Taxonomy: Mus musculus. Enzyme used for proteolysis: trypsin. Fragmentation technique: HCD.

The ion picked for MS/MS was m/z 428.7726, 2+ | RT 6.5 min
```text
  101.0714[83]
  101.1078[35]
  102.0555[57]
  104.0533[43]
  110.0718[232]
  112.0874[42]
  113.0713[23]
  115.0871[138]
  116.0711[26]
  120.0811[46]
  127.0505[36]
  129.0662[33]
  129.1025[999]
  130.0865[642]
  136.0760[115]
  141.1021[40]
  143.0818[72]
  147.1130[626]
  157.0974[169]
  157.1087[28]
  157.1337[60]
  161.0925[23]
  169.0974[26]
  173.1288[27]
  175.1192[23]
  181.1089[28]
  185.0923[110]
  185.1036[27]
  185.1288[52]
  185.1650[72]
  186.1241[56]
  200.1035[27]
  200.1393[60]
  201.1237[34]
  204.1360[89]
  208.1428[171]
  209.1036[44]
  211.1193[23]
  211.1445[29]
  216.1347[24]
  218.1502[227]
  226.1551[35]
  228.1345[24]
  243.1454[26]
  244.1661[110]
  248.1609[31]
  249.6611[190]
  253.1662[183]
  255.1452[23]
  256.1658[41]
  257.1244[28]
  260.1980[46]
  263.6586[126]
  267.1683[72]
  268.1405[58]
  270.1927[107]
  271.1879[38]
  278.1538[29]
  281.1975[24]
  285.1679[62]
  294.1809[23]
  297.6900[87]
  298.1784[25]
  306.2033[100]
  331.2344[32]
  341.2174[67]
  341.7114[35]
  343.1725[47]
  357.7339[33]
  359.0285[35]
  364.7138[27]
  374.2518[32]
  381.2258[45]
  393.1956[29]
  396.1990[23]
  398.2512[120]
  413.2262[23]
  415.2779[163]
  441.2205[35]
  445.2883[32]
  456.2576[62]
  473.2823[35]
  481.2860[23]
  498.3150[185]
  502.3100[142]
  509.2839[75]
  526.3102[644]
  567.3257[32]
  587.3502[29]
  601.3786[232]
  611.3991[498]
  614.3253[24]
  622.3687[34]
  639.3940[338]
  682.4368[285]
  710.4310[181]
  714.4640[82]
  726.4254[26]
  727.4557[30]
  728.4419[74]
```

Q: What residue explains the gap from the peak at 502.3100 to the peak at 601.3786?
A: The separation is 99.0686, consistent with valine (V) at residue mass 99.0684.

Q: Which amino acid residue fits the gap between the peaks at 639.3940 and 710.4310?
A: Between the peaks lies a gap of 71.0370, matching alanine (A), for which the residue mass is 71.0371.

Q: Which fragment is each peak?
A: 147.1130 (y1) | 218.1502 (y2) | 374.2518 (y3) | 502.3100 (y4) | 601.3786 (y5) | 714.4640 (y6) | 357.7339 (y6^2) | 143.0818 (b2) | 256.1658 (b3) | 639.3940 (b6) | 710.4310 (b7) | 129.1025 (y1-H2O) | 130.0865 (y1-NH3) | 200.1393 (y2-H2O) | 201.1237 (y2-NH3) | 243.1454 (y4-NH3^2) | 622.3687 (b6-NH3) | 115.0871 (a2) | 611.3991 (a6) | 682.4368 (a7) | 341.2174 (internal LVQ) | 101.0714 (immonium Q) | 101.1078 (immonium K) | 112.0874 (immonium R-NH3)

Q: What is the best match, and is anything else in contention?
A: {"AALVQRAK": 0.95}